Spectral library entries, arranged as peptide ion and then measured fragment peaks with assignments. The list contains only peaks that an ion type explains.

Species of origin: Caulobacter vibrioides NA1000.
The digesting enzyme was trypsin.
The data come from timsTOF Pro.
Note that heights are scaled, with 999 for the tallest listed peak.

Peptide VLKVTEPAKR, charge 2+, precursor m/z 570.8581
    242.1867 = 57 <int(LK)>
    297.1906 = 65 <int(PAK)>
    341.2501 = 14 <b3>
    351.1967 = 26 <y6^2+>
    412.3266 = 56 <a4>
    422.3138 = 28 <b4-H2O>
    440.3218 = 221 <b4>
    453.2903 = 24 <y4-H2O>
    454.2853 = 24 <y4-NH3>
    455.7715 = 27 <y8-H2O^2+>
    458.2576 = 50 <int(KVTE)>
    471.3050 = 458 <y4>
    521.3250 = 126 <y9^2+>
    523.3566 = 29 <b5-H2O>
    541.3675 = 15 <b5>
    561.8530 = 25 <precursor-H2O^2+>
    600.3389 = 186 <y5>
    670.4152 = 117 <b6>
    683.3749 = 81 <y6-H2O>
    701.3959 = 758 <y6>
    800.4635 = 732 <y7>
    911.5247 = 16 <y8-NH3>
    928.5577 = 999 <y8>
    1041.6527 = 16 <y9>
    1042.6597 = 20 <y9 isotope>
Estimated confidence: confident

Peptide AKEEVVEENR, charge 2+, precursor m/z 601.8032
    289.1601 = 17 <y2>
    311.1738 = 11 <b3-H2O>
    329.1790 = 12 <b3>
    418.2062 = 18 <y3>
    458.2241 = 41 <b4>
    529.2982 = 14 <a5>
    547.2463 = 76 <y4>
    557.2953 = 48 <b5>
    592.7988 = 28 <precursor-H2O^2+>
    593.2948 = 43 <precursor-NH3^2+>
    628.3669 = 15 <a6>
    646.3141 = 170 <y5>
    656.3568 = 39 <b6>
    745.3793 = 119 <y6>
    785.3939 = 12 <b7>
    874.4249 = 94 <y7>
    914.4478 = 10 <b8>
    985.4488 = 22 <y8-H2O>
    1003.4673 = 194 <y8>
    1131.5642 = 75 <y9>
    1202.5997 = 999 <precursor>
Estimated confidence: confident

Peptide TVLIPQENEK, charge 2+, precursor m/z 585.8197
    201.1223 = 60 <b2>
    314.2077 = 127 <b3>
    409.2834 = 42 <b4-H2O>
    519.2314 = 24 <y4>
    598.2429 = 39 <int(PQENE)>
    630.2743 = 24 <y5-NH3>
    647.3000 = 81 <y5>
    744.3475 = 999 <y6>
    839.4212 = 11 <y7-H2O>
    857.4351 = 92 <y7>
    970.5164 = 265 <y8>
Estimated confidence: confident

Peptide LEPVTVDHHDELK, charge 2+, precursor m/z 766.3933
    243.1339 = 17 <b2>
    389.2462 = 14 <y3>
    439.2604 = 12 <b4>
    504.2721 = 35 <y4>
    512.2701 = 18 <int(PVTVD)>
    587.7911 = 17 <y10-H2O^2+>
    636.3206 = 40 <y11-H2O^2+>
    639.3723 = 11 <b6>
    641.3205 = 31 <y5>
    778.3800 = 38 <y6>
    863.4679 = 12 <a8>
    891.4429 = 11 <b8>
    893.4194 = 18 <y7>
    992.4867 = 14 <y8>
    1093.5289 = 69 <y9>
    1289.6481 = 999 <y11>
    1400.6835 = 35 <y12-H2O>
    1531.7725 = 758 <precursor>
Estimated confidence: confident

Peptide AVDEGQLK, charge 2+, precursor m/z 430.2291
    260.1966 = 52 <y2>
    286.1404 = 22 <b3>
    299.1722 = 45 <int(GQL)>
    315.1300 = 23 <int(EGQ)>
    388.2514 = 22 <y3>
    428.2501 = 12 <y4-NH3>
    445.2759 = 129 <y4>
    556.3120 = 22 <y5-H2O>
    574.3165 = 158 <y5>
    672.3201 = 124 <y6-NH3>
    689.3452 = 999 <y6>
    788.4094 = 169 <y7>
Estimated confidence: confident